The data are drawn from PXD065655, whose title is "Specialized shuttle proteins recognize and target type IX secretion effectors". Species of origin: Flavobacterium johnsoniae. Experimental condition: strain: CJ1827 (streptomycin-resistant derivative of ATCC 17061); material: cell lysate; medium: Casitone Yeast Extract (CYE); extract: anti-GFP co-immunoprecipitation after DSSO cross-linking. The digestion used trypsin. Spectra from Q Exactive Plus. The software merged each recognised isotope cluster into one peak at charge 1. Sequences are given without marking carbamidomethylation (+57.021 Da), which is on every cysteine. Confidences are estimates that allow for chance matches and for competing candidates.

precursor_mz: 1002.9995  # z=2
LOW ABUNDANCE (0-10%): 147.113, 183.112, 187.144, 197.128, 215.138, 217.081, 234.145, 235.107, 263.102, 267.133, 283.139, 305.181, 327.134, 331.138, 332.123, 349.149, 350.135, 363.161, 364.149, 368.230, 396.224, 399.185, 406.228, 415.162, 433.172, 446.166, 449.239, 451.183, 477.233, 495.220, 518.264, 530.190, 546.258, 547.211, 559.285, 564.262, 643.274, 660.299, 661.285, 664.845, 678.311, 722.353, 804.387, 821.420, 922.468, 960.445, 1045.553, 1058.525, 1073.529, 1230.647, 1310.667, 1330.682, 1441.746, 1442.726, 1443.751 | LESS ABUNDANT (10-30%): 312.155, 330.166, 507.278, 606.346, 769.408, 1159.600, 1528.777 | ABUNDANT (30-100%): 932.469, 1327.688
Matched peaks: 147.113 y1, 234.145 y2, 305.181 y3, 406.228 y4, 507.278 y5, 606.346 y6, 769.408 y7, 932.469 y8, 1045.553 y9, 1159.600 y10, 1230.647 y11, 1327.688 y12, 1441.746 y13, 1528.777 y14, 215.138 b2, 330.166 b3, 477.233 b4, 564.262 b5, 678.311 b6, 960.445 b9, 1073.529 b10, 1310.667 y12-NH3, 197.128 b2-H2O, 312.155 b3-H2O, 546.258 b5-H2O, 660.299 b6-H2O, 661.285 b6-NH3, 187.144 a2, 449.239 a4, 217.081 int TD, 235.107 int FS, 263.102 int DF, 283.139 int NPA, 327.134 int YY, 331.138 int FSN-H2O, 332.123 int DFS-H2O, 349.149 int FSN, 350.135 int DFS, 364.149 int TDF, 396.224 int PANI, 451.183 int TDFS, 559.285 int PANIY, 722.353 int PANIYY
Candidates:
1. ITDFSNPANIYYVTTASK: 0.99
Chemical formula: C91H137N21O30 | Calculated mass: 2003.9840 Da | Precursor error: +0.2 ppm | Explained intensity: 88% | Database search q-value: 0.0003 | Protein match: Uncharacterized lipoprotein YddW, UPF0748 family (SAMN05444388_102369, A0A1M5J3A6) | Protein positions: 443-460 | Protein's organism: Flavobacterium johnsoniae | Residues whose order the peaks leave open: I1-T2